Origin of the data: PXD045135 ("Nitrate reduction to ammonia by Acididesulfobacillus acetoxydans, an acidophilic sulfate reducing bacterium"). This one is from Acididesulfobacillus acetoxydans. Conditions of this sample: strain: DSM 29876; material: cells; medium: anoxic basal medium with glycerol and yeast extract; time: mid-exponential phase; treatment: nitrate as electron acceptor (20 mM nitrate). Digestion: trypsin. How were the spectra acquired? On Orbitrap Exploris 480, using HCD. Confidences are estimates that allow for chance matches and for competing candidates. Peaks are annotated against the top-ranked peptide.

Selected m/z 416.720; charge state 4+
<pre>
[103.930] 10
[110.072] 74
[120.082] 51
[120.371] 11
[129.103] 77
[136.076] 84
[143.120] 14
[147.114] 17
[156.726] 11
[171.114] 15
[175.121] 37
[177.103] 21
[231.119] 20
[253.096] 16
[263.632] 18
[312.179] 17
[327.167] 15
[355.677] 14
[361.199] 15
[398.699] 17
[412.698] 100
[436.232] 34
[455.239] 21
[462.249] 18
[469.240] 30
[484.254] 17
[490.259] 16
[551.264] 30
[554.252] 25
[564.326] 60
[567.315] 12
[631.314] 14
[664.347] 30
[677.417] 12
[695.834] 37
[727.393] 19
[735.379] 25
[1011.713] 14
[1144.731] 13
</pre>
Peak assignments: y1 +K at 147.11, y4 +FNR at 564.33, y5 +Y at 727.39, b4 at 554.25, b5++ +V at 327.17, b6++ +G at 355.68, b7++ +N at 412.70, b8++ +L at 469.24, y1-H2O at 129.10, imm(H) at 110.07, imm(F) at 120.08, imm(Y) at 136.08
Leading candidate: REMHVGNLYFNRK (0.99)
Elemental formula: C73H114N24O19S
Explained intensity: 52%
Protein: L-glutamate gamma-semialdehyde dehydrogenase (DEACI_1914, A0A8S0X513)
Taxon: Acididesulfobacillus acetoxydans
Stretches of unproven order: R1-H4, F10-R12